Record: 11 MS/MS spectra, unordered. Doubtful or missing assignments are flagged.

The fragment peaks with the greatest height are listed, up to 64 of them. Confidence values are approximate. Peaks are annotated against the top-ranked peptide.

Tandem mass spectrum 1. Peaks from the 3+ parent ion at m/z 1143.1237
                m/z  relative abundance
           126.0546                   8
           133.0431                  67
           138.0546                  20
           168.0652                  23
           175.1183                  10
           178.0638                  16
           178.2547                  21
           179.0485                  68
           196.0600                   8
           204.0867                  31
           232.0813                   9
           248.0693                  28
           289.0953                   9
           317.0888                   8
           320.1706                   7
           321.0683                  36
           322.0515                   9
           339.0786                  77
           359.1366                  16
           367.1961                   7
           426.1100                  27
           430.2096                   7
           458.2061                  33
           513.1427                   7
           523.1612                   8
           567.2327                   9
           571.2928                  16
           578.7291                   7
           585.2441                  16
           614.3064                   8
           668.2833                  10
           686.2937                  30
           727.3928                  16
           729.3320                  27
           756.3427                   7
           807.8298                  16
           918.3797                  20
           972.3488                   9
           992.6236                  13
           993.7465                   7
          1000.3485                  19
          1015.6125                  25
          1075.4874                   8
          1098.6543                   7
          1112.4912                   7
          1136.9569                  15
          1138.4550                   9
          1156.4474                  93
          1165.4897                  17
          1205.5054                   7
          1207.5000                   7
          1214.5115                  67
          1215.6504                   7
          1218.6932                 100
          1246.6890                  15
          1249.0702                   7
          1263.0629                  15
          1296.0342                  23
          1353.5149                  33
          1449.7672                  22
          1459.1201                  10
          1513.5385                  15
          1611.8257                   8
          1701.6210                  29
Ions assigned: 179.0485 -> y1, 339.0786 -> y2, 426.1100 -> y3, 513.1427 -> y4, 1701.6210 -> y14, 1214.5115 -> y20 2+, 1296.0342 -> y21 2+, 585.2441 -> b5, 686.2937 -> b6, 1000.3485 -> b8, 1156.4474 -> b9, 578.7291 -> b9 2+, 321.0683 -> y2-H2O, 1205.5054 -> y20-H2O 2+, 567.2327 -> b5-H2O, 668.2833 -> b6-H2O, 972.3488 -> a8, 359.1366 -> PTC[+57.0215] internal, 458.2061 -> PTC[+57.0215]V internal, 571.2928 -> PTC[+57.0215]VI internal, 133.0431 -> imm. C(cam)
Assignment: VSC[+57.0215]HTTC[+47.9847]YRPTC[+57.0215]VISSC[+57.0215]PRPLC[+57.0215]C[+57.0215]ASSC[+57.0215]C[+57.0215] (confidence 40%)

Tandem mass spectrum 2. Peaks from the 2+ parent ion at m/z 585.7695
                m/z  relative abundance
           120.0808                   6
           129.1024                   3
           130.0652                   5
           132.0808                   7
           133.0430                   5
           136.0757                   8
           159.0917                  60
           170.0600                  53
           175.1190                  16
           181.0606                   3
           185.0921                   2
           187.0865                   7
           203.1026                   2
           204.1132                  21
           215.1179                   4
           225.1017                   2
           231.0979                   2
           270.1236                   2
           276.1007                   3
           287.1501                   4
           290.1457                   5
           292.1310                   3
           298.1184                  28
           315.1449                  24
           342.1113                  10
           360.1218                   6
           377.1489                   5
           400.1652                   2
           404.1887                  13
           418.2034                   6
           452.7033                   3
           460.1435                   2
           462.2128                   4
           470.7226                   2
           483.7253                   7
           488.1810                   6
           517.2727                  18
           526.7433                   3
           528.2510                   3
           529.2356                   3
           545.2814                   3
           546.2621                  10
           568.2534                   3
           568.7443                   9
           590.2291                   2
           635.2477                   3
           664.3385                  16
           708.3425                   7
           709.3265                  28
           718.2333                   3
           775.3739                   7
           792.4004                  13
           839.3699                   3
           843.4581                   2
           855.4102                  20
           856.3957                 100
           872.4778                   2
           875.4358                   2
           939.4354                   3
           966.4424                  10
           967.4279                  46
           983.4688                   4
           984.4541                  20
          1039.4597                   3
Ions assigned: 175.1190 -> y1, 418.2034 -> y3, 546.2621 -> y4, 709.3265 -> y5, 856.3957 -> y6, 984.4541 -> y7, 315.1449 -> b2, 462.2128 -> b3, 528.2510 -> y4-H2O, 529.2356 -> y4-NH3, 839.3699 -> y6-NH3, 967.4279 -> y7-NH3, 298.1184 -> b2-NH3, 287.1501 -> a2, 292.1310 -> YQ internal, 120.0808 -> imm. F, 136.0757 -> imm. Y, 159.0917 -> imm. W
Assignment: WQFYQNQ[+0.9840]R (confidence 90%) / WQFYQN[+0.9840]QR (confidence 10%)
Positional isomers that this scan does not fully resolve.

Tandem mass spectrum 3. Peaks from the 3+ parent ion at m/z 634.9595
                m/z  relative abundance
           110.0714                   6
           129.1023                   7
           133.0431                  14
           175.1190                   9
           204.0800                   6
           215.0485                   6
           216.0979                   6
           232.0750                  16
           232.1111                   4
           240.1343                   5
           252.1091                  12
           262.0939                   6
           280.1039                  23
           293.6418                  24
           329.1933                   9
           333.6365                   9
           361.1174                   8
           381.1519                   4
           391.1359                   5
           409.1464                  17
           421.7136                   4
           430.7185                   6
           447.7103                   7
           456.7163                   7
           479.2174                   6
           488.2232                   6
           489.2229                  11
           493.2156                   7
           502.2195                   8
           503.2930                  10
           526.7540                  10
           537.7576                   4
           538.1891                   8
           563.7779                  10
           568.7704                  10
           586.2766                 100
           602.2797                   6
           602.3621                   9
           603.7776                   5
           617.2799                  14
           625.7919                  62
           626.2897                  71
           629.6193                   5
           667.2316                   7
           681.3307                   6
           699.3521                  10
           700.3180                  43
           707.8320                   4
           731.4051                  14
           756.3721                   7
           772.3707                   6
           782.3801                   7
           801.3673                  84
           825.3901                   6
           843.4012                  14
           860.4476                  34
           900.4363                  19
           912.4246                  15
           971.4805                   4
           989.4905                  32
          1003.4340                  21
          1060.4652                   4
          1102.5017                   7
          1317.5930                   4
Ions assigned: 175.1190 -> y1, 329.1933 -> y3, 489.2229 -> y4, 700.3180 -> y6, 801.3673 -> y7, 900.4363 -> y8, 1060.4652 -> y9, 232.0750 -> b2, 361.1174 -> b3, 699.3521 -> b6, 756.3721 -> b7, 843.4012 -> b8, 1003.4340 -> b9, 502.2195 -> b9 2+, 1102.5017 -> b10, 602.2797 -> b11 2+, 1317.5930 -> b12, 707.8320 -> b13 2+, 825.3901 -> b8-H2O, 493.2156 -> b9-H2O 2+, 204.0800 -> a2, 216.0979 -> TN internal, 133.0431 -> imm. C(cam)
Assignment: AC[+57.0215]EKPIGSC[+57.0215]VTNPC[+57.0215]GPR (confidence 99%)

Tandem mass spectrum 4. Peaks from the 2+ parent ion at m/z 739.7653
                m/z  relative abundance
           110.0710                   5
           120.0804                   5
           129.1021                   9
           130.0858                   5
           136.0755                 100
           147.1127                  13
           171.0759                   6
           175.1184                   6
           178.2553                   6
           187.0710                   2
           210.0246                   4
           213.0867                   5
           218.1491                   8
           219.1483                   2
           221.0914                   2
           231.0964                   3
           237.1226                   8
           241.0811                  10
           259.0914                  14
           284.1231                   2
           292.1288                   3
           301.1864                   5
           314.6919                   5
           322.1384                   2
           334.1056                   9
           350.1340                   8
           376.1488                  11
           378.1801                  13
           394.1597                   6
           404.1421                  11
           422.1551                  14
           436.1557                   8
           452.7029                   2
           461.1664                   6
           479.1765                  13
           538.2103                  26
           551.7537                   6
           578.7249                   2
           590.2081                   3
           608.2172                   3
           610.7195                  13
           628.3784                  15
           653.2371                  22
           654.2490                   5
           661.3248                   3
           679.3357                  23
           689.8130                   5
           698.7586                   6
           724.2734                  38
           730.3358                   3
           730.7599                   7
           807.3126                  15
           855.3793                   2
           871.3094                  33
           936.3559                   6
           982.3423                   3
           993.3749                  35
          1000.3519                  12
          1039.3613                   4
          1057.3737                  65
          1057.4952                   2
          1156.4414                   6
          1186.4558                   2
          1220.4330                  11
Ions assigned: 147.1127 -> y1, 218.1491 -> y2, 378.1801 -> y3, 538.2103 -> y4, 653.2371 -> y5, 724.2734 -> y6, 871.3094 -> y7, 436.1557 -> y7 2+, 1000.3519 -> y8, 1057.3737 -> y9, 1220.4330 -> y10, 610.7195 -> y10 2+, 259.0914 -> b2, 422.1551 -> b3, 479.1765 -> b4, 608.2172 -> b5, 129.1021 -> y1-H2O, 130.0858 -> y1-NH3, 807.3126 -> y7-CH4SO, 936.3559 -> y8-CH4SO, 982.3423 -> y8-H2O, 993.3749 -> y9-CH4SO, 1039.3613 -> y9-H2O, 1156.4414 -> y10-CH4SO, 578.7249 -> y10-CH4SO 2+, 241.0811 -> b2-H2O, 404.1421 -> b3-H2O, 461.1664 -> b4-H2O, 590.2081 -> b5-H2O, 231.0964 -> a2, 394.1597 -> a3, 730.7599 -> prec-H2O 2+, 187.0710 -> GE internal, 221.0914 -> YG internal, 334.1056 -> GEM[+15.9949] internal, 350.1340 -> T[+27.9949]YG internal, 136.0755 -> imm. Y
Assignment: ET[+27.9949]YGEM[+15.9949]ADC[+57.0215]C[+57.0215]AK (confidence 60%) / [+27.9949]-ETYGEM[+15.9949]ADC[+57.0215]C[+57.0215]AK (confidence 30%)
Positional isomers that this scan does not fully resolve.

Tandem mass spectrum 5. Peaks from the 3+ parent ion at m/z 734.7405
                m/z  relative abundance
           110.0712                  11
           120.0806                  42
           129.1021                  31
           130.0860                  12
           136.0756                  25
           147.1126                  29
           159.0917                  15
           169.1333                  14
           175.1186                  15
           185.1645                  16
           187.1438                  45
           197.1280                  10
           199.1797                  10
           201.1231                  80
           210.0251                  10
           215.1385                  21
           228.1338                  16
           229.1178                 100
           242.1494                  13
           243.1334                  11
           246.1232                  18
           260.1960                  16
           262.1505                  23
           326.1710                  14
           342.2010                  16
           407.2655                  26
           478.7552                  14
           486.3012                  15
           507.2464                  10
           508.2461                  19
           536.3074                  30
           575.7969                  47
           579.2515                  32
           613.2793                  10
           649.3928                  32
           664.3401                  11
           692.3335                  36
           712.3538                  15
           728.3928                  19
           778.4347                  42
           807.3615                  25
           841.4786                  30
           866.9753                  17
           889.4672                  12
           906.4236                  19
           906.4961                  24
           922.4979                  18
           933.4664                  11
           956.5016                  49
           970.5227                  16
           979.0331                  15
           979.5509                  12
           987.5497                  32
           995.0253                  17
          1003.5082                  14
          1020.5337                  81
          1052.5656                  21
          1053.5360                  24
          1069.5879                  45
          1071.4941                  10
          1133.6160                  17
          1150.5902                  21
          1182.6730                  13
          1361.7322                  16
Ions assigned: 147.1126 -> y1, 260.1960 -> y2, 407.2655 -> y3, 536.3074 -> y4, 649.3928 -> y5, 778.4347 -> y6, 906.4961 -> y7, 1020.5337 -> y8, 1133.6160 -> y9, 1361.7322 -> y11, 866.9753 -> y14 2+, 987.5497 -> y16 2+, 229.1178 -> b2, 342.2010 -> b3, 841.4786 -> b7, 956.5016 -> b8, 478.7552 -> b8 2+, 1069.5879 -> b9, 1182.6730 -> b10, 129.1021 -> y1-H2O, 130.0860 -> y1-NH3, 889.4672 -> y7-NH3, 1003.5082 -> y8-NH3, 922.4979 -> y15-NH3 2+, 979.0331 -> y16-NH3 2+, 1052.5656 -> b9-NH3, 201.1231 -> a2, 215.1385 -> EL-CO internal, 228.1338 -> LN internal, 242.1494 -> LQ internal, 243.1334 -> EL internal, 120.0806 -> imm. F
Assignment: VELQSK[+57.0215]VDLLNQEIEFLK (confidence 70%)

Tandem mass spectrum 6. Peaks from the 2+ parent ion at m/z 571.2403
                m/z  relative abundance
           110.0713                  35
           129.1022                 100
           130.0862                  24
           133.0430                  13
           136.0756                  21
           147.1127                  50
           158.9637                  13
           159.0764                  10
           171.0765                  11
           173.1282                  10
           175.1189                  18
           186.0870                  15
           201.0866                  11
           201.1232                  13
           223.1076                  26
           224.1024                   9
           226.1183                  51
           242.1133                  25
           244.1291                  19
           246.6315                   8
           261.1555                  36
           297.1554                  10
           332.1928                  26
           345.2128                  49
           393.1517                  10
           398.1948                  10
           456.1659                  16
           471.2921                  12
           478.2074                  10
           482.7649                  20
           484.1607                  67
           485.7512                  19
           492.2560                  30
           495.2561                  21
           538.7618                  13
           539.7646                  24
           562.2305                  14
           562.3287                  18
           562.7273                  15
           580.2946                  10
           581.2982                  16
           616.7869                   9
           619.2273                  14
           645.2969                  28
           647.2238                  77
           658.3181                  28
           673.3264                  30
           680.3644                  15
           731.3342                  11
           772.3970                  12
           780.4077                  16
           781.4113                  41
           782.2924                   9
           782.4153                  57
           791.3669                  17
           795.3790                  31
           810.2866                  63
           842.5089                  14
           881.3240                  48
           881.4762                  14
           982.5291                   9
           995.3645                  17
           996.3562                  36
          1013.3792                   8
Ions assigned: 147.1127 -> y1, 261.1555 -> y2, 332.1928 -> y3, 495.2561 -> y4, 658.3181 -> y5, 795.3790 -> y6, 398.1948 -> y6 2+, 478.2074 -> y7 2+, 484.1607 -> b4, 647.2238 -> b5, 810.2866 -> b6, 881.3240 -> b7, 995.3645 -> b8, 129.1022 -> y1-H2O, 130.0862 -> y1-NH3, 244.1291 -> y2-NH3, 159.0764 -> a2, 456.1659 -> a4, 619.2273 -> a5, 782.2924 -> a6, 562.2305 -> prec-H2O 2+, 562.7273 -> prec-NH3 2+, 186.0870 -> AN internal, 110.0713 -> imm. H, 133.0430 -> imm. C(cam), 136.0756 -> imm. Y
Assignment: GT[+27.9949]C[+57.0215]HYYANK (confidence 45%) / [+27.9949]-GTC[+57.0215]HYYANK (confidence 40%)
Positional isomers that this scan does not fully resolve.

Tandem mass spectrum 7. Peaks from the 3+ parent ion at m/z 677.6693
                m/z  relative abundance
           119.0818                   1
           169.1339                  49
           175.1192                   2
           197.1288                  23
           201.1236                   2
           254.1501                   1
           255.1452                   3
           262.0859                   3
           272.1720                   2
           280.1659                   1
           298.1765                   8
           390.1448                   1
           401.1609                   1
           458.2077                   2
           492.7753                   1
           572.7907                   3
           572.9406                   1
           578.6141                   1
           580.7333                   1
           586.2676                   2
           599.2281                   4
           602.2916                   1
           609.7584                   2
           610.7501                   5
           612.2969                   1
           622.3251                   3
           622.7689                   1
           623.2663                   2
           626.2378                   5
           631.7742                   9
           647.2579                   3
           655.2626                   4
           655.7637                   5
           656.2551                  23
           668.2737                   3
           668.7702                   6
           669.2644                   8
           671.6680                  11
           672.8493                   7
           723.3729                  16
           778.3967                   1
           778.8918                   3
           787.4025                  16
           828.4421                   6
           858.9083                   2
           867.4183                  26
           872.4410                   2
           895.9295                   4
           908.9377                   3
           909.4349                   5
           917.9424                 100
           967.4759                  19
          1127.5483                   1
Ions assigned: 175.1192 -> y1, 272.1720 -> y2, 828.4421 -> y7, 492.7753 -> y8 2+, 572.7907 -> y9 2+, 622.3251 -> y10 2+, 672.8493 -> y11 2+, 723.3729 -> y12 2+, 787.4025 -> y13 2+, 867.4183 -> y14 2+, 578.6141 -> y14 3+, 917.9424 -> y15 2+, 612.2969 -> y15 3+, 967.4759 -> y16 2+, 197.1288 -> b2, 298.1765 -> b3, 458.2077 -> b4, 586.2676 -> b5, 602.2916 -> b10 2+, 255.1452 -> y2-NH3, 1127.5483 -> y9-NH3, 778.3967 -> y13-H2O 2+, 778.8918 -> y13-NH3 2+, 858.9083 -> y14-NH3 2+, 908.9377 -> y15-H2O 2+, 909.4349 -> y15-NH3 2+, 280.1659 -> b3-H2O, 169.1339 -> a2, 671.6680 -> prec-H2O 3+, 201.1236 -> VT internal, 262.0859 -> TC[+57.0215] internal, 390.1448 -> TC[+57.0215]Q internal
Assignment: PVTC[+57.0215]QTTVC[+57.0215]RPVTC[+57.0215]VPR (confidence 99%)

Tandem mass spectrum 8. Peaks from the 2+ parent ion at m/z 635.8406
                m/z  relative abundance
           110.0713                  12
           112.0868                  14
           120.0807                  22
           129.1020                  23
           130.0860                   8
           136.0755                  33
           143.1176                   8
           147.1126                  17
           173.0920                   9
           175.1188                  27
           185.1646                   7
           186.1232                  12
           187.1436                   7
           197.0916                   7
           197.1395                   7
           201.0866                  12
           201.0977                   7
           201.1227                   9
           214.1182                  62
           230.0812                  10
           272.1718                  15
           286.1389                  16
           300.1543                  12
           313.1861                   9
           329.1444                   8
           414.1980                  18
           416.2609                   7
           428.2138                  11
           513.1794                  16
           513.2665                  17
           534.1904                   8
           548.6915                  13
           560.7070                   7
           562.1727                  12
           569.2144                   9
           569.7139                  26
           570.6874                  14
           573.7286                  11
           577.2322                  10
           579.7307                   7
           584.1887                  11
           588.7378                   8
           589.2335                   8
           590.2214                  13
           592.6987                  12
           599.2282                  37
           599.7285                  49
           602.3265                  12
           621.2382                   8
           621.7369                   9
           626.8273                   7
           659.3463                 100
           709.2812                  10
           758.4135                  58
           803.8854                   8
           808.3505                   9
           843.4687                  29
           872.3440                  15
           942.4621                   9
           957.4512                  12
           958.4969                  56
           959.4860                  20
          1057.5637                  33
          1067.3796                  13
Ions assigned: no assignments
Assignment: none found

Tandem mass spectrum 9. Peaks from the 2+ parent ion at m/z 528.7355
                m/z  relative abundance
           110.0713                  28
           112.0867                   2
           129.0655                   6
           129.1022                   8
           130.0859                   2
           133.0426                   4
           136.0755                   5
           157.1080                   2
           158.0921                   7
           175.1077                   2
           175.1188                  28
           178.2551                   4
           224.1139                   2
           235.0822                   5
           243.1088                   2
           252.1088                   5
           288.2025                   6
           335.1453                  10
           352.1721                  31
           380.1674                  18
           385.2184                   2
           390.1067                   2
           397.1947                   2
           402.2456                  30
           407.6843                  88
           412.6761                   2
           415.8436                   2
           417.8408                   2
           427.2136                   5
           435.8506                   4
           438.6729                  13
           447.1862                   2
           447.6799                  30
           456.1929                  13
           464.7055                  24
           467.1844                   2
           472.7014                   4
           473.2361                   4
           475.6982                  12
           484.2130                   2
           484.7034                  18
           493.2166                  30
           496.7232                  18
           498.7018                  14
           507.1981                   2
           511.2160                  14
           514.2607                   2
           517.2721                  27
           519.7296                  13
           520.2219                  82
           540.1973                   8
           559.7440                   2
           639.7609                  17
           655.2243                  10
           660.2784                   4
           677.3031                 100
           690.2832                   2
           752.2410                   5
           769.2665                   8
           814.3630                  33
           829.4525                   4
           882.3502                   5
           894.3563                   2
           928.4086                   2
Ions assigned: 175.1188 -> y1, 288.2025 -> y2, 402.2456 -> y3, 517.2721 -> y4, 677.3031 -> y5, 814.3630 -> y6, 407.6843 -> y6 2+, 928.4086 -> y7, 464.7055 -> y7 2+, 493.2166 -> y8 2+, 129.0655 -> b2, 243.1088 -> b3, 380.1674 -> b4, 540.1973 -> b5, 655.2243 -> b6, 769.2665 -> b7, 882.3502 -> b8, 157.1080 -> y1-H2O, 158.0921 -> y1-NH3, 385.2184 -> y3-NH3, 660.2784 -> y5-NH3, 456.1929 -> y7-NH3 2+, 484.2130 -> y8-H2O 2+, 484.7034 -> y8-NH3 2+, 752.2410 -> b7-NH3, 352.1721 -> a4, 519.7296 -> prec-H2O 2+, 520.2219 -> prec-NH3 2+, 224.1139 -> NH-CO internal, 252.1088 -> NH internal, 390.1067 -> C[+57.0215]DN internal, 110.0713 -> imm. H, 112.0867 -> imm. R-NH3, 133.0426 -> imm. C(cam)
Assignment: AGNHC[+57.0215]DNLR (confidence 99%)

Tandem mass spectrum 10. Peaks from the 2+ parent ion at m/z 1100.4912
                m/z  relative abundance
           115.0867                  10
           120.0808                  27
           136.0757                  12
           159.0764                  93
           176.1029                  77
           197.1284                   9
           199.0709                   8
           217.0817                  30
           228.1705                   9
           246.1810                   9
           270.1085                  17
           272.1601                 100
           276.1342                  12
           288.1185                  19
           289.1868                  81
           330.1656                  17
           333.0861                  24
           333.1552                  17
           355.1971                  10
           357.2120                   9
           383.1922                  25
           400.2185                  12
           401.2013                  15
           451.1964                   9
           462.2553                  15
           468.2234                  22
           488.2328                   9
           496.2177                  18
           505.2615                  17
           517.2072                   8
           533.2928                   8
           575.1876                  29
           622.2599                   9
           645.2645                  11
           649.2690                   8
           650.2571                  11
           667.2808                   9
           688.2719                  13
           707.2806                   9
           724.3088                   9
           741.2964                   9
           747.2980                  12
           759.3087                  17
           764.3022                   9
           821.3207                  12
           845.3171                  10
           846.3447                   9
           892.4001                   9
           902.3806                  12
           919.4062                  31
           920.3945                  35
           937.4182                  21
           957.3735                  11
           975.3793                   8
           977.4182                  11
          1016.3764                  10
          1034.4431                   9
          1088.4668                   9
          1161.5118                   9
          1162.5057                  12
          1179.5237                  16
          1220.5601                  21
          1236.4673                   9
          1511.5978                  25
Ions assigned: 176.1029 -> y1, 289.1868 -> y2, 505.2615 -> y4, 276.1342 -> b3, 333.1552 -> b4, 496.2177 -> b5, 667.2808 -> b7, 724.3088 -> b8, 937.4182 -> b11, 1179.5237 -> b15, 1511.5978 -> b18, 159.0764 -> y1-NH3, 272.1601 -> y2-NH3, 400.2185 -> y3-H2O, 401.2013 -> y3-NH3, 488.2328 -> y4-NH3, 649.2690 -> b7-H2O, 650.2571 -> b7-NH3, 707.2806 -> b8-NH3, 764.3022 -> b9-NH3, 821.3207 -> b10-NH3, 919.4062 -> b11-H2O, 920.3945 -> b11-NH3, 977.4182 -> b12-NH3, 1161.5118 -> b15-H2O, 468.2234 -> a5, 199.0709 -> SE-H2O internal, 217.0817 -> SE internal, 270.1085 -> ASE-H2O internal, 288.1185 -> ASE internal, 330.1656 -> SEI internal, 333.0861 -> C[+57.0215]GD internal, 120.0808 -> imm. F, 136.0757 -> imm. Y, 1162.5057 -> b15-H2O 13C
Assignment: GAFGYGNGGGVGGGAC[+57.0215]GDLASEIR[+0.9840] (confidence 40%)

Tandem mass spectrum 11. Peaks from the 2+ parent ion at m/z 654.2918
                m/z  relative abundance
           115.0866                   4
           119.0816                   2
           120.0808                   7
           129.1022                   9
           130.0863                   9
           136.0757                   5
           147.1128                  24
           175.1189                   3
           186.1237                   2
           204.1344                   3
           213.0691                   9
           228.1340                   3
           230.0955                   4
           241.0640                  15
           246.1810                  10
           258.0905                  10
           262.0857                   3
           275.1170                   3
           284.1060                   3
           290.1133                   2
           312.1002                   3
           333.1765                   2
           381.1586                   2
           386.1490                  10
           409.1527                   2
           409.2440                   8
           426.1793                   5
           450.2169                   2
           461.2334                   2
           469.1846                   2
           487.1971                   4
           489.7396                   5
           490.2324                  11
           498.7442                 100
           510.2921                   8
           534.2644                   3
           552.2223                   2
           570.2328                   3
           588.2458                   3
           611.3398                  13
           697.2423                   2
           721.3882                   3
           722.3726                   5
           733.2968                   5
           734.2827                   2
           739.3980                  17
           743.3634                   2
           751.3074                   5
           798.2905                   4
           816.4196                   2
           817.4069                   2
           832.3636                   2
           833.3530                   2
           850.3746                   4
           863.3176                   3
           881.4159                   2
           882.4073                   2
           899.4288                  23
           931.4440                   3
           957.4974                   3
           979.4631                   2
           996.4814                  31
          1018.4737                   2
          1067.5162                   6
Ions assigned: 147.1128 -> y1, 246.1810 -> y2, 409.2440 -> y3, 510.2921 -> y4, 611.3398 -> y5, 739.3980 -> y6, 899.4288 -> y7, 450.2169 -> y7 2+, 996.4814 -> y8, 498.7442 -> y8 2+, 1067.5162 -> y9, 534.2644 -> y9 2+, 241.0640 -> b2, 312.1002 -> b3, 409.1527 -> b4, 697.2423 -> b6, 798.2905 -> b7, 129.1022 -> y1-H2O, 130.0863 -> y1-NH3, 721.3882 -> y6-H2O, 722.3726 -> y6-NH3, 881.4159 -> y7-H2O, 882.4073 -> y7-NH3, 979.4631 -> y8-NH3, 489.7396 -> y8-H2O 2+, 490.2324 -> y8-NH3 2+, 213.0691 -> a2, 284.1060 -> a3, 381.1586 -> a4, 230.0955 -> PC[+57.0215]-CO internal, 258.0905 -> PC[+57.0215] internal, 386.1490 -> PC[+57.0215]Q internal, 426.1793 -> PAPC[+57.0215] internal, 487.1971 -> PC[+57.0215]QT internal, 588.2458 -> PC[+57.0215]QTT internal, 751.3074 -> PC[+57.0215]QTTY internal, 136.0757 -> imm. Y
Assignment: C[+39.9949]PAPC[+57.0215]QTTYVK (confidence 75%)

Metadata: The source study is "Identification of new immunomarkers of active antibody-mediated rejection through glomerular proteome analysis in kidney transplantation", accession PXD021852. Taxon: Homo sapiens. Proteins were digested with trypsin. Mass spectrometer: Orbitrap Fusion Lumos.